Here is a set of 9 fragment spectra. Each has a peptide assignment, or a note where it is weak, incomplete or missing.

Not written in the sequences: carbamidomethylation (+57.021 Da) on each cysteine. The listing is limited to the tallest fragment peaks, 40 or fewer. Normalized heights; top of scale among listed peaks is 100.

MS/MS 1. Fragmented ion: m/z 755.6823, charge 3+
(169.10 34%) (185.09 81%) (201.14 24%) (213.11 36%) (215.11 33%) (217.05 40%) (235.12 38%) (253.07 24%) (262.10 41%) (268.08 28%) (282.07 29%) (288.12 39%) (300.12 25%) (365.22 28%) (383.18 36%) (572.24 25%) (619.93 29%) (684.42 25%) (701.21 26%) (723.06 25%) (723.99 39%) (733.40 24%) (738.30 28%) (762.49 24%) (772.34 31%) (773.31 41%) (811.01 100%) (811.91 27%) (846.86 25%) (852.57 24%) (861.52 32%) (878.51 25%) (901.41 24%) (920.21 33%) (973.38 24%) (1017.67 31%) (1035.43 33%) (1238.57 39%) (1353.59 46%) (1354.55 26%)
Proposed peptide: DPSEDTPAVDGSTDTDR(+10.01)MPLK(+8.01) (very strong)
Modifications: a heavy SILAC label on R17 and a heavy SILAC label on K21
Bonds covered: 10 of 20
Protein: Probable ubiquitin carboxyl-terminal hydrolase MINDY-4 (MINDY4, Q4G0A6)
Species: Homo sapiens
Peaks accounted for: 268.08 (y2), 365.22 (y3), 878.51 (y7), 1238.57 (y11), 619.93 (y11 2+), 1353.59 (y12), 762.49 (y14 2+), 811.01 (y15 2+), 861.52 (y16 2+), 213.11 (b2), 300.12 (b3), 852.57 (y16-H2O 2+), 282.07 (b3-H2O), 185.09 (a2), 1354.55 (y12 isotope)

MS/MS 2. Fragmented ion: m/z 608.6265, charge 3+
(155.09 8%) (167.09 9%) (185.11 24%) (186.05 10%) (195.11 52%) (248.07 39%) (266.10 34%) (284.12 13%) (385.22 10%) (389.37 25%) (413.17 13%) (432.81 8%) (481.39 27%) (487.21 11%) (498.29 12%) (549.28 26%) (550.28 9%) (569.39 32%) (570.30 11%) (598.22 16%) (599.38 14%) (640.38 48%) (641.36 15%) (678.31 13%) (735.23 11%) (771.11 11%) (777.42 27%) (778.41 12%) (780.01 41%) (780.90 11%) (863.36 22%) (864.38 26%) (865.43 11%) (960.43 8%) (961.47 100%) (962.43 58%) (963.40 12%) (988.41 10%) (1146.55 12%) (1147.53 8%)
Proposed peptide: HGAPGEEGQPSHAALAER(+10.01) (very strong)
Modifications: a heavy SILAC label on R18
Bonds covered: 13 of 17
Protein: Speckle targeted PIP5K1A-regulated poly(A) polymerase (TUT1, Q9H6E5)
Species: Homo sapiens
Peaks accounted for: 185.11 (y1), 385.22 (y3), 498.29 (y4), 569.39 (y5), 640.38 (y6), 777.42 (y7), 389.37 (y7 2+), 864.38 (y8), 961.47 (y9), 481.39 (y9 2+), 1146.55 (y11), 780.01 (y15 2+), 195.11 (b2), 266.10 (b3), 549.28 (b6), 678.31 (b7), 735.23 (b8), 863.36 (b9), 960.43 (b10), 771.11 (y15-H2O 2+), 248.07 (b3-H2O), 167.09 (a2 or y1-H2O), 550.28 (b6 isotope), 570.30 (y5 isotope), 641.36 (y6 isotope), 778.41 (y7 isotope), 865.43 (y8 isotope), 962.43 (y9 isotope), 1147.53 (y11 isotope)

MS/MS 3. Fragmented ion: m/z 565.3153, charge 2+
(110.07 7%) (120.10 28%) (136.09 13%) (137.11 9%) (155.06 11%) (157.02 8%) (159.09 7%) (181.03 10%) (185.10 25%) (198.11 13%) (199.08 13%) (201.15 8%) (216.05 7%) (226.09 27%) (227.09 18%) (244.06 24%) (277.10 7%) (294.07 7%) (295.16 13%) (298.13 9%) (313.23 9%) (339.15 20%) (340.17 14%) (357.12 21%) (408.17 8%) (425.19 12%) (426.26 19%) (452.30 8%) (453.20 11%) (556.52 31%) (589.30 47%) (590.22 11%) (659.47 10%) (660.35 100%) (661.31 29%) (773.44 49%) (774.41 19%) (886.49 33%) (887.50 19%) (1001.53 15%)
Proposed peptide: QDLLAYLQR(+10.01) (very strong)
Modifications: a heavy SILAC label on R9
Bonds covered: 8 of 8
Peaks accounted for: 185.10 (y1), 313.23 (y2), 426.26 (y3), 589.30 (y4), 660.35 (y5), 773.44 (y6), 886.49 (y7), 1001.53 (y8), 244.06 (b2), 357.12 (b3), 408.17 (y3-H2O), 226.09 (b2-H2O), 339.15 (b3-H2O), 452.30 (b4-H2O), 453.20 (b4-NH3), 216.05 (a2), 295.16 (y2-H2O or y4 2+), 556.52 (precursor-H2O 2+), 136.09 (Imm-Y), 590.22 (y4 isotope), 661.31 (y5 isotope), 774.41 (y6 isotope), 887.50 (y7 isotope)

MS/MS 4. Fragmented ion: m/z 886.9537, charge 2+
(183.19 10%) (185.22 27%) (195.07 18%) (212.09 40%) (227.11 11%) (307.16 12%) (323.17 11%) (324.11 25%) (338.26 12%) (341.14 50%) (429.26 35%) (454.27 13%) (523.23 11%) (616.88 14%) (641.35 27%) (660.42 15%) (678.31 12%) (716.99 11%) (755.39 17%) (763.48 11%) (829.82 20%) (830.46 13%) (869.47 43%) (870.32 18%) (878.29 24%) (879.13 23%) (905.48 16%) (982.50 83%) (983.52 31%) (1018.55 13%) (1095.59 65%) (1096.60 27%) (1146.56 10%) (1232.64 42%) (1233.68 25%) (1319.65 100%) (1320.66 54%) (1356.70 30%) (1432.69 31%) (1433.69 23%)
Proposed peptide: NPEISHLLNNPDIMR(+10.01) (very strong)
Modifications: a heavy SILAC label on R15
Bonds covered: 12 of 14
Protein: Ubiquilin-2 (UBQLN2, Q9UHD9)
Species: Homo sapiens
Peaks accounted for: 185.22 (y1), 429.26 (y3), 641.35 (y5), 755.39 (y6), 869.47 (y7), 982.50 (y8), 1095.59 (y9), 1232.64 (y10), 616.88 (y10 2+), 1319.65 (y11), 1432.69 (y12), 716.99 (y12 2+), 829.82 (y14 2+), 212.09 (b2), 341.14 (b3), 454.27 (b4), 678.31 (b6), 1018.55 (b9), 195.07 (b2-NH3), 323.17 (b3-H2O), 324.11 (b3-NH3), 523.23 (b5-H2O), 660.42 (y11 2+ or b6-H2O), 878.29 (precursor-H2O 2+), 870.32 (y7 isotope), 983.52 (y8 isotope), 1096.60 (y9 isotope), 1233.68 (y10 isotope), 1320.66 (y11 isotope), 1433.69 (y12 isotope)

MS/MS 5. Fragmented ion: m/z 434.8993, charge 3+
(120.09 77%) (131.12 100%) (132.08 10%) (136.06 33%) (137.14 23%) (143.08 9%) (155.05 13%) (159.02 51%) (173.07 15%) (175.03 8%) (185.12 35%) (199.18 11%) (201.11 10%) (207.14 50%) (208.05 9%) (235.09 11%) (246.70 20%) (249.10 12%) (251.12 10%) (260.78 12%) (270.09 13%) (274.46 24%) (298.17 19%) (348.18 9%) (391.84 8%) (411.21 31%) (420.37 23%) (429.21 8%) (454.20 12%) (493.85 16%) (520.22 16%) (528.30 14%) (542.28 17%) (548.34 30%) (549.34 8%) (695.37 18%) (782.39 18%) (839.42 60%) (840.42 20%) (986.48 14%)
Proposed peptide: SAASFGSFHLIR(+10.01) (very strong)
Modifications: a heavy SILAC label on R12
Bonds covered: 9 of 11
Peaks accounted for: 185.12 (y1), 298.17 (y2), 411.21 (y3), 548.34 (y4), 695.37 (y5), 348.18 (y5 2+), 782.39 (y6), 391.84 (y6 2+), 839.42 (y7), 420.37 (y7 2+), 986.48 (y8), 493.85 (y8 2+), 159.02 (b2), 528.30 (y9-H2O 2+), 131.12 (a2), 429.21 (precursor-H2O 3+), 120.09 (Imm-F), 549.34 (y4 isotope), 840.42 (y7 isotope)

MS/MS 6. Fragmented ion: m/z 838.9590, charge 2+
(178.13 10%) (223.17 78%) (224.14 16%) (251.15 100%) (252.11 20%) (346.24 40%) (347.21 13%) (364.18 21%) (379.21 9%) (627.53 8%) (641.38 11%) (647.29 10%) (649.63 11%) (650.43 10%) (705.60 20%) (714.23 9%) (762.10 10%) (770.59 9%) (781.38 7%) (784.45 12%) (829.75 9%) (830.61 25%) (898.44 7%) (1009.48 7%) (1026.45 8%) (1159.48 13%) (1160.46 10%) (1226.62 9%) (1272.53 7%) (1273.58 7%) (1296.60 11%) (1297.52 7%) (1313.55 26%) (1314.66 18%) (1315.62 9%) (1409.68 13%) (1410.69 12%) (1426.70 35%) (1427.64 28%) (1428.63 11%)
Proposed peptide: HLISSLQNHNHQLK(+8.01) (very strong)
Modifications: a heavy SILAC label on K14
Bonds covered: 10 of 13
Peaks accounted for: 647.29 (y5), 784.45 (y6), 898.44 (y7), 1026.45 (y8), 1226.62 (y10), 1313.55 (y11), 1426.70 (y12), 770.59 (y13 2+), 251.15 (b2), 364.18 (b3), 641.38 (b11 2+), 1409.68 (b12), 379.21 (y3-NH3), 1009.48 (y8-NH3), 1296.60 (y11-NH3), 346.24 (b3-H2O), 223.17 (a2), 829.75 (precursor-H2O 2+), 1297.52 (y11-NH3 isotope), 1314.66 (y11 isotope), 1410.69 (b12 isotope), 1427.64 (y12 isotope)

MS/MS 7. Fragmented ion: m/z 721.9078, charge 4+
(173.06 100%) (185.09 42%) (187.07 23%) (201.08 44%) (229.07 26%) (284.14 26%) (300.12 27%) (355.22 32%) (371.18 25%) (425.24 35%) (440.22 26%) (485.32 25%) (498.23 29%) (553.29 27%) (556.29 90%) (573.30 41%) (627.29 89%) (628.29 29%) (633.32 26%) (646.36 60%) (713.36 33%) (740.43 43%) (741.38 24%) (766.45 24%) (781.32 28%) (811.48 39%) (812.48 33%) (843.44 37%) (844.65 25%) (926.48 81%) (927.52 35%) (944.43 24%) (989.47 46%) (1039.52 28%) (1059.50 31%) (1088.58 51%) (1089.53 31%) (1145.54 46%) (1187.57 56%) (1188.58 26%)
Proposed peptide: unassigned

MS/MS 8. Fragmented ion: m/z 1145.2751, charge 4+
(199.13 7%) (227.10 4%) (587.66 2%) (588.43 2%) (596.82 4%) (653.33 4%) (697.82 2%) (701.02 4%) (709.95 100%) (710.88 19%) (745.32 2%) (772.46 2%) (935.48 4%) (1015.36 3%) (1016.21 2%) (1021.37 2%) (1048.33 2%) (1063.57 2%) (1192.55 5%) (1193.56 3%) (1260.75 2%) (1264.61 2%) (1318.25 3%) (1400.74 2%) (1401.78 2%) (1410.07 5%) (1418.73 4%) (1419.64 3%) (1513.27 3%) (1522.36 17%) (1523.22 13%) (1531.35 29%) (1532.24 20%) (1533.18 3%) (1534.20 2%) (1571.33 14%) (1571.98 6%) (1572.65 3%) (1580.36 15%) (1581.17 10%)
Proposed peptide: no peptide assigned

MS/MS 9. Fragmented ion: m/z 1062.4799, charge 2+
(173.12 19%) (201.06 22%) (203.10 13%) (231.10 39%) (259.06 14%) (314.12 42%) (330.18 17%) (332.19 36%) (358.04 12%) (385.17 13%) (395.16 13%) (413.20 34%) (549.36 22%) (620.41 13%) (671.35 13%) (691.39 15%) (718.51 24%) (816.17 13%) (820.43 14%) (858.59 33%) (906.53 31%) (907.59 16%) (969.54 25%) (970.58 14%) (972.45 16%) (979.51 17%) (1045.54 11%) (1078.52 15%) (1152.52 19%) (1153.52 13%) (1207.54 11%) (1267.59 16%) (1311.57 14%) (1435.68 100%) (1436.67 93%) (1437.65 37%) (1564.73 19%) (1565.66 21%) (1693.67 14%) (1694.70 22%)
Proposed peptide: TETVEEPMEEEEAAK(+8.01)EEK(+8.01) (very strong)
Modifications: a heavy SILAC label on K15 and a heavy SILAC label on K18
Bonds covered: 12 of 17
Protein: Endoplasmin (HSP90B1, P14625)
Species: Homo sapiens
Peaks accounted for: 413.20 (y3), 549.36 (y4), 620.41 (y5), 691.39 (y6), 820.43 (y7), 1078.52 (y9), 1207.54 (y10), 1435.68 (y12), 718.51 (y12 2+), 1564.73 (y13), 1693.67 (y14), 231.10 (b2), 332.19 (b3), 395.16 (y3-H2O), 314.12 (b3-H2O), 671.35 (b6-H2O), 1694.70 (b15-NH3), 203.10 (a2), 1436.67 (y12 isotope), 1565.66 (y13 isotope)

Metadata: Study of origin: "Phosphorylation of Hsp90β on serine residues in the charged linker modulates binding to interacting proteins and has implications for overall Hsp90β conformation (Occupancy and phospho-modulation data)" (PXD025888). Sampled organism(s): Homo sapiens. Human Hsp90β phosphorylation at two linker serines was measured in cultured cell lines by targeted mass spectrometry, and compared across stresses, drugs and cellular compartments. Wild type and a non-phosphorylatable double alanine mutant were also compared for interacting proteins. Data were collected on Orbitrap Fusion. Expect fragment mass errors of up to 0.5 m/z.